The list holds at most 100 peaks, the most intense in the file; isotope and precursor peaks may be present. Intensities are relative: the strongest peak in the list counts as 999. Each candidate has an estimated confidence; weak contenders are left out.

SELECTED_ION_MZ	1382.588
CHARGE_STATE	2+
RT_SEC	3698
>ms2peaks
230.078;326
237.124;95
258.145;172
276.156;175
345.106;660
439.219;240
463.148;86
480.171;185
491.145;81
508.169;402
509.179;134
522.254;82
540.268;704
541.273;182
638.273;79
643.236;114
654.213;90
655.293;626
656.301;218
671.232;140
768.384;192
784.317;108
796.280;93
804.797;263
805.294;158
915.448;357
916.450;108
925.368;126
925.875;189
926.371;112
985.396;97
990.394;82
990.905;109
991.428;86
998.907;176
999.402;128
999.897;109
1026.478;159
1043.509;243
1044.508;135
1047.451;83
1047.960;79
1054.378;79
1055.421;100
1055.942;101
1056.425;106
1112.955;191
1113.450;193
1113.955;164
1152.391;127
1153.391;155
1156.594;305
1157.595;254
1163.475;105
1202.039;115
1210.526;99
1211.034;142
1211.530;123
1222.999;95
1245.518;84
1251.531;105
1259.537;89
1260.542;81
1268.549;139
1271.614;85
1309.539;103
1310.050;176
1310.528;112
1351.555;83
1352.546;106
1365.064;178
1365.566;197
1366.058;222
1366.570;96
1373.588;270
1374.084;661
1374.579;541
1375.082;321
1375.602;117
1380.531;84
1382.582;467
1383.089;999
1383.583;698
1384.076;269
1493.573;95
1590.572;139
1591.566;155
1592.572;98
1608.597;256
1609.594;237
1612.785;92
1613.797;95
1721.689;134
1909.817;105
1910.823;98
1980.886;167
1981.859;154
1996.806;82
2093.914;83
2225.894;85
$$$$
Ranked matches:
1. NDDYYLASGDNINDIQFIDTYEK with a calcium ion in place of two protons (+37.947 Da); the site is not settled (fairly confident)
Protein match: Arylphorin (LOC113516268, Q24995)
Protein's organism: Galleria mellonella
Neutral mass: 2763.161 Da
Fragment assignments:
230.078: b2
258.145: y2-18
276.156: y2
345.106: b3
439.219: y3
480.171: a4
491.145: b4-17
508.169: b4
522.254: y4-18
540.268: y4
541.273: y4+i
638.273: y5-17
643.236: a5
654.213: b5-17
655.293: y5
656.301: y5+i
671.232: b5
768.384: y6
784.317: b6
915.448: y7
916.450: y7+i
925.368: b8-17
926.371: b8-17+i
1026.478: y8-17
1043.509: y8
1044.508: y8+i
1047.451: y18(2+)
1047.960: y18(2+)+i
1152.391: b10
1153.391: b10+i
1156.594: y9
1157.595: y9+i
1202.039: y20-17(2+)
1210.526: y20(2+)
1211.034: y20(2+)+i
1211.530: y20(2+)+2i
1259.537: y21-17(2+)
1271.614: y10
1373.588: parent-18(2+)
1374.084: parent-17(2+)
1374.579: parent-17(2+)+i
1375.082: parent-17(2+)+2i
1382.582: parent(2+)
1383.089: parent(2+)+i
1383.583: parent(2+)+2i
1384.076: parent(2+)+3i
1493.573: b13
1590.572: b14-18
1591.566: b14-17
1592.572: b14-17+i
1608.597: b14
1609.594: b14+i
1612.785: y13
1613.797: y13+i
1721.689: b15
1909.817: y16
1910.823: y16+i
1980.886: y17
1996.806: b17
2093.914: y18

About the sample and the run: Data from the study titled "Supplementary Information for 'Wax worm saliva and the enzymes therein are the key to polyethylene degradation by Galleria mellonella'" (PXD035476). Sample: Galleria mellonella. The sample: material: saliva; time: larva; medium: beeswax. The proteins underwent trypsin digestion. Mass spectrometer: Q Exactive HF.